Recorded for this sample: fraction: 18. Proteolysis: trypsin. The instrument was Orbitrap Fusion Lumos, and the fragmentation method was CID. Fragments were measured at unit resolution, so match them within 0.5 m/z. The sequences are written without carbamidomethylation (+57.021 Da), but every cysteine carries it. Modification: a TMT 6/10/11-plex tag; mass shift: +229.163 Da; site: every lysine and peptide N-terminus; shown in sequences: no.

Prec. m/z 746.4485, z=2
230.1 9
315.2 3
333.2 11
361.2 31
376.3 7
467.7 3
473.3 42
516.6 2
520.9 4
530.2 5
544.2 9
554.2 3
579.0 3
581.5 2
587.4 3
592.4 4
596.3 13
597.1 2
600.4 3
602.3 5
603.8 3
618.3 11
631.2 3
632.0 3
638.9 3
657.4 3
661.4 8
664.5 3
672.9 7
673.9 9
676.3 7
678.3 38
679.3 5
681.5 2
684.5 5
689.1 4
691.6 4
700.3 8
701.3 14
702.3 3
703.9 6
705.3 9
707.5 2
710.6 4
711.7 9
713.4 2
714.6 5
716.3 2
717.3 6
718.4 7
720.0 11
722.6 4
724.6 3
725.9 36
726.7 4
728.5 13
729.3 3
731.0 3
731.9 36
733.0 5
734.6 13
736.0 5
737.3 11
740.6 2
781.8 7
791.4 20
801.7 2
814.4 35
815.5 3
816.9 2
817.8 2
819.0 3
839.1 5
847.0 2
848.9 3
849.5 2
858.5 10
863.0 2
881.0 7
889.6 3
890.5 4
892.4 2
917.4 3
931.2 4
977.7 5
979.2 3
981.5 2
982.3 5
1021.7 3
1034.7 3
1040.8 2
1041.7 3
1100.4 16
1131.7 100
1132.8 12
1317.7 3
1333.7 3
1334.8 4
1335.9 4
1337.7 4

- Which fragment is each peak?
  581.5 y5, 678.3 y6, 791.4 y7, 890.5 y8, 977.7 y9, 1131.7 y11, 361.2 b1, 602.3 b4, 701.3 b5, 814.4 b6, 1317.7 b11, 661.4 y6-NH3, 333.2 a1, 737.3 prec-H2O++, 679.3 y6 M+1, 702.3 b5 M+1, 815.5 b6 M+1, 1132.8 y11 M+1

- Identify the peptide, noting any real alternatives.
  - MPGSVIPPPLVR | near certain

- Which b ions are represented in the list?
  b1, b4, b5, b6 and b11.

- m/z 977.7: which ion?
  The peak at m/z 977.7 is y9: the last 9 residues (SVIPPPLVR), charge 1+.